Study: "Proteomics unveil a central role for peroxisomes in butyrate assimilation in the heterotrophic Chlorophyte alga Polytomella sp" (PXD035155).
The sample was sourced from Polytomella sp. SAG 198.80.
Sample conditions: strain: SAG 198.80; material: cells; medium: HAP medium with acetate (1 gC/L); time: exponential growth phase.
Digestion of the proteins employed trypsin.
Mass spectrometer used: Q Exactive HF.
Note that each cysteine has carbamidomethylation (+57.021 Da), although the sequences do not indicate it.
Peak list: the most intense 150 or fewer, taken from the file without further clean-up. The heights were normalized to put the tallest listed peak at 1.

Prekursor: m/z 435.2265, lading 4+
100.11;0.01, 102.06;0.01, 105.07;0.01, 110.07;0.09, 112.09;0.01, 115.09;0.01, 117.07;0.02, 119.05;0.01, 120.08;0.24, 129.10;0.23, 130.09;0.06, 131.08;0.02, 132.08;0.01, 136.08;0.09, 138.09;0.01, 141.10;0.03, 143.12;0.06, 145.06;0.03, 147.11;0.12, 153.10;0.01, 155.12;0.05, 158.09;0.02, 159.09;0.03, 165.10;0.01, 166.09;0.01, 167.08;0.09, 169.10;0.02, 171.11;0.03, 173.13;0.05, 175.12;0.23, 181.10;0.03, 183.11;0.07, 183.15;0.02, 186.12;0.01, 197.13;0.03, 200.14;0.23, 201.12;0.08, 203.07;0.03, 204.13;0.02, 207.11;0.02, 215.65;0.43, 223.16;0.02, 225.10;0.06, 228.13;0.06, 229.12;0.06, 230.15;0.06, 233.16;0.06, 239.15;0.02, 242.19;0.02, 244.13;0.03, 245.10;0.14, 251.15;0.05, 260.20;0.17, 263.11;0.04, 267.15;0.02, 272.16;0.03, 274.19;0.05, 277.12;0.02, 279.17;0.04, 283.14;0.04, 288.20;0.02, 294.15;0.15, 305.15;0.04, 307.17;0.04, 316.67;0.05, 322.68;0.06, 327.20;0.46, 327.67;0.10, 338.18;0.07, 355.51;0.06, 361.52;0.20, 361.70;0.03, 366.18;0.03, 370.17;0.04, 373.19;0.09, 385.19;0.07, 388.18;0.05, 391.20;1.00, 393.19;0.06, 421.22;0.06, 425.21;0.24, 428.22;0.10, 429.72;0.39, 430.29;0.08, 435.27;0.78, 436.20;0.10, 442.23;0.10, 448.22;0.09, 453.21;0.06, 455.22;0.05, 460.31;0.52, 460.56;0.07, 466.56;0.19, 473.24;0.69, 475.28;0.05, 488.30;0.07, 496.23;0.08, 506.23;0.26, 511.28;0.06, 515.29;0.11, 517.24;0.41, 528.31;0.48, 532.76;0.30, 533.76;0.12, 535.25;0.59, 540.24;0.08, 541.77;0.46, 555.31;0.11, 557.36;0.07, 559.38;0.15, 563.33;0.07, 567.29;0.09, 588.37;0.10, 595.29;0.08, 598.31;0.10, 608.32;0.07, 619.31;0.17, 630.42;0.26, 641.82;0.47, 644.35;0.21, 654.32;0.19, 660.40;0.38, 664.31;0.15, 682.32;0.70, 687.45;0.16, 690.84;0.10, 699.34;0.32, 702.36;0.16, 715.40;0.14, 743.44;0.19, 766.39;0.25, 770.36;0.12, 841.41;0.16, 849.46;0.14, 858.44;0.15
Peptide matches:
  NLIDSLHSPESDVRR [very high]
Modified residues: none
Monoisotopic mass: 1736.8806 Da
Precursor mass error: -2.1 ppm
Explained intensity: 29%
Backbone bonds with an ion: 10 of 14
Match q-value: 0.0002
Measured neutral mass: 1736.877 Da
Order taken from the database: N1-L2, P9-E10, S11-D12, V13-R14
Peaks accounted for:
mz,ion
473.24,y8++
641.82,y11++
541.77,y9++
215.65,y3++
429.72,y7++
699.34,y12++
532.76,y9-H2O++
425.21,internal SLHS
175.12,y1
200.14,a2
361.52,y9+++
466.56,y12+++
841.41,y7-NH3
858.44,y7
690.84,y12-NH3++
598.31,y10++
428.22,y11+++
110.07,imm H
430.29,y3
338.18,internal SLH
421.22,y7-NH3++
453.21,internal DSLH
228.13,b2
316.67,y5++
158.09,y1-NH3
102.06,imm E
112.09,imm R-NH3